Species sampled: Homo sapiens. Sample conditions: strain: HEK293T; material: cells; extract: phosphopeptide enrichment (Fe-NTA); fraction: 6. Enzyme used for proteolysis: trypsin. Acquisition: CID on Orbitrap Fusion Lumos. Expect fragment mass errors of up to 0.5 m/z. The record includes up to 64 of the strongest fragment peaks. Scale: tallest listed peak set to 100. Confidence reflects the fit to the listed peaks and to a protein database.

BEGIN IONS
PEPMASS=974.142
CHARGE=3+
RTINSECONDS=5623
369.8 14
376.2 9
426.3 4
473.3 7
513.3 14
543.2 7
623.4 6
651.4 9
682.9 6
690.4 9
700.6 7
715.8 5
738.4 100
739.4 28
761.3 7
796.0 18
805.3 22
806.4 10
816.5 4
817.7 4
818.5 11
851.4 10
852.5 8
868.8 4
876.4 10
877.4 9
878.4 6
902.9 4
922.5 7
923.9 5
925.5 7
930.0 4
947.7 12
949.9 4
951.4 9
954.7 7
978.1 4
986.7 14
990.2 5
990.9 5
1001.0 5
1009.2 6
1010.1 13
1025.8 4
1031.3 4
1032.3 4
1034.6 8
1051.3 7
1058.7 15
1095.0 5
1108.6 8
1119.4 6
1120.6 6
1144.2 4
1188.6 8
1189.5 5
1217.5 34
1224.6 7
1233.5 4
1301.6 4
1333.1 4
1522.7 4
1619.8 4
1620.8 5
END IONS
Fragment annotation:
376.2 → y1 +K[TMT6plex]
513.3 → y2 +H
738.4 → y4 +PQ
369.8 → y4²⁺
851.4 → y5 +L
426.3 → y5²⁺
922.5 → y6 +A
1301.6 → y9 +SYE
651.4 → y9²⁺
715.8 → y10²⁺ +E
1058.7 → y16²⁺
543.2 → b3 +[TMT6plex]-LSI
690.4 → b4 +F
876.4 → b6 +DA
1119.4 → b8 +NE
1619.8 → b12
1034.6 → y7-NH3
1188.6 → b9-H3PO4
761.3 → b12-H3PO4²⁺
951.4 → b15-H3PO4²⁺
990.9 → b15-H2O²⁺
986.7 → b16-H3PO4²⁺
1224.6 → b20-H3PO4²⁺
805.3 → b5 or b13-H3PO4²⁺
739.4 → y4+i
Possible peptides:
- [TMT6plex]-LSIFDANES[Phospho]GFESYEALPQHK[TMT6plex]	0.99
Modifications: a TMT 6/10/11-plex tag on the N-terminus, phosphorylation on S9 and a TMT 6/10/11-plex tag on K21 | Formula: C123[13C]8H197N28[15N]2O43P | Cleavages seen: 12 of 20 | Protein: DNA (cytosine-5)-methyltransferase 1 (DNMT1, P26358) | Residues: 386-406 | Precursor neutral mass: 2919.404 Da | Stretches of unproven order: L1-I3, N7-E8, S9-F11, S13-E15, P18-Q19